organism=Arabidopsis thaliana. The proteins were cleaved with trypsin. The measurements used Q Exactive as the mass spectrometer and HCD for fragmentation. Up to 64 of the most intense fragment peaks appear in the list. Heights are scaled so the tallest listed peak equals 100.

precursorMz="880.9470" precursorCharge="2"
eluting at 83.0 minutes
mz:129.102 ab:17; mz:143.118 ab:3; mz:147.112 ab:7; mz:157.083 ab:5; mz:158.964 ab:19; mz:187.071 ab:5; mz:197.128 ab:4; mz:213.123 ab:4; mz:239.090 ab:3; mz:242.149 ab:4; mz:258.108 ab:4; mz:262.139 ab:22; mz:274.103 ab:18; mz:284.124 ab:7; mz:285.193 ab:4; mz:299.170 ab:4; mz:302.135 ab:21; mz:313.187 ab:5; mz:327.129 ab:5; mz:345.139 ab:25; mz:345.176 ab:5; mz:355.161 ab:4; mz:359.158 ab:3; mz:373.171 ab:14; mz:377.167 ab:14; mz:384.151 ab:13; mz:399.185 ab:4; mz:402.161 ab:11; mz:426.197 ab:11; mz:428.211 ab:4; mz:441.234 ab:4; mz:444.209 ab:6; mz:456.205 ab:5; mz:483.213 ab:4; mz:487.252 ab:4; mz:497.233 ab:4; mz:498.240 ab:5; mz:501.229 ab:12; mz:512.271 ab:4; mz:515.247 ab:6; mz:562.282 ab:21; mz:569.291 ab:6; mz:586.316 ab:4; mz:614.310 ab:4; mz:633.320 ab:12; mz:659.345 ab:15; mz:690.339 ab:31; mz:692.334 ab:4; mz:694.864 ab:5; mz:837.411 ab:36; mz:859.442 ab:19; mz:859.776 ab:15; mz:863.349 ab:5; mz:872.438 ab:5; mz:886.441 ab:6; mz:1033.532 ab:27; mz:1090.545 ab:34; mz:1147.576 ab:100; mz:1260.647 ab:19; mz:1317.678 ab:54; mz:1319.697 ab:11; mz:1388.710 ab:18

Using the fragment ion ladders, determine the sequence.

Precursor m/z = 880.9470, charge = 2+, neutral mass = 1759.879 Da.

y ladder as read from the C-terminus, with water plus a proton (19.018) as the base:
y1 147.112: +128.094 = K
y2 262.139: +115.027 = D
y3 377.167: +115.028 = D
y5 562.282: +185.115 = a gap, perhaps G + K
y6 633.320: +71.038 = A
y7 690.339: +57.019 = G
y8 837.411: +147.072 = F
y10 1033.532: +196.121 = a gap, perhaps P + V
y11 1090.545: +57.013 = G
y12 1147.576: +57.031 = G
y13 1260.647: +113.071 = L/I
y14 1317.678: +57.031 = G
y15 1388.710: +71.032 = A
The whole peptide (MH+) lies 372.18 above the last y ion, matching possibly W + W

b ladder from the N-terminus, baseline proton = 1.007:
b ion 302.135: +301.128 = an unresolved gap
b ion 373.171: +71.036 = A
b ion 444.209: +71.038 = A
b ion 501.229: +57.020 = G
b ion 614.310: +113.081 = L/I

Together the steps give [301.128]AAGLGG[196.121]FGA[185.115]DDK, with each open stretch written as its mass. L is written for L/I.

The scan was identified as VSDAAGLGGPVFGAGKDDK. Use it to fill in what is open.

301.128: VSD, 301.127 by calculation
196.121: PV, 196.121 by calculation
185.115: GK, 185.116 by calculation
The whole peptide comes to 1759.874 Da, against 1759.879 measured.

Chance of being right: 99%
Labelled peaks:
y1-H2O	129.102
y1	147.112
internal-DA	187.071
internal-PV	197.128
internal-AGL	242.149
internal-DAA	258.108
y2	262.139
internal-SDA	274.103
b3-H2O	284.124
internal-AGLG	299.170
b3	302.135
internal-AAGL	313.187
internal-SDAA	345.139
a4	345.176
b4-H2O	355.161
y3-H2O	359.158
b4	373.171
y3	377.167
b5-H2O	426.197
b5	444.209
b6-H2O	483.213
y4-H2O	487.252
b6	501.229
y5	562.282
a7	586.316
b7	614.310
y6	633.320
y14²⁺	659.345
y7	690.339
y15²⁺	694.864
y8	837.411
prec-NH3²⁺	872.438
y10	1033.532
y11	1090.545
y12	1147.576
y13	1260.647
y14	1317.678
y15	1388.710